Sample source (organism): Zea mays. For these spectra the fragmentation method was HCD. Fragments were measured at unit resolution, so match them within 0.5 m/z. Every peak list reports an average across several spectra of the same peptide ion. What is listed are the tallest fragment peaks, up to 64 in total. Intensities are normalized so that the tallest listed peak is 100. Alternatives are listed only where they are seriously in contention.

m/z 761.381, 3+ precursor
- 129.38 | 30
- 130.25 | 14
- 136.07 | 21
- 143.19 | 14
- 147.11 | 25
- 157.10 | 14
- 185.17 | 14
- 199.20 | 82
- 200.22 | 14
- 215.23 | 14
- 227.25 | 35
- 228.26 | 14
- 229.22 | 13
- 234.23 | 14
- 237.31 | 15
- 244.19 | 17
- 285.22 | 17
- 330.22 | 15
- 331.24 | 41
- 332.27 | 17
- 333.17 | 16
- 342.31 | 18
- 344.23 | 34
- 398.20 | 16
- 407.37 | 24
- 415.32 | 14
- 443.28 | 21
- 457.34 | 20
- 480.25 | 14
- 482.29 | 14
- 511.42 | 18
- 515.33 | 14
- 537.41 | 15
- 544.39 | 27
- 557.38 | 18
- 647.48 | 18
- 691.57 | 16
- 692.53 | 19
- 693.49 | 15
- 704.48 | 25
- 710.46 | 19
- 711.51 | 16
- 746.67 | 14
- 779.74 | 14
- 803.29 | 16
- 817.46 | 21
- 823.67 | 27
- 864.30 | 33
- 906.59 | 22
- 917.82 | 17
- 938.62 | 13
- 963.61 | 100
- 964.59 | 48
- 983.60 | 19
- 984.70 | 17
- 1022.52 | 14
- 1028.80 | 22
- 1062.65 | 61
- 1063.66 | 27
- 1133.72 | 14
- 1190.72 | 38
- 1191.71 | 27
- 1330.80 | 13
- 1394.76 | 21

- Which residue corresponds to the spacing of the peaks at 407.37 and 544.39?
  The separation is 137.02, consistent with histidine (H) at residue mass 137.06.

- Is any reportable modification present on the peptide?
  Yes. To report: oxidation on M11.

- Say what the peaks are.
  y9+ 963.61; a2+ 199.20; y10+ 1062.65; y9+ iso1 964.59; y12+ 1190.72; b2+ 227.25; y18++ 864.30; y4+ 544.39; y12+ iso1 1191.71; y10+ iso1 1063.66; y1+ 147.11; y3+ 407.37; y8+ 906.59; y21++ 1028.80; y14+ 1394.76; b4+ 457.34; b3+ 342.31; y17+++ 557.38; y5+ 691.57; y11+ 1133.72; y9++ 482.29; b20++ 938.62

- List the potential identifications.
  {"ILDDVGGAFGM[+15.9949]GAVGGSAFHFIK": "99%"}

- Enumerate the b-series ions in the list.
  b2, b3, b4 and b20.

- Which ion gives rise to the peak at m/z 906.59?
  At m/z 906.59 the ion is y8+, which denotes the last 8 residues (GSAFHFIK), charge 1+.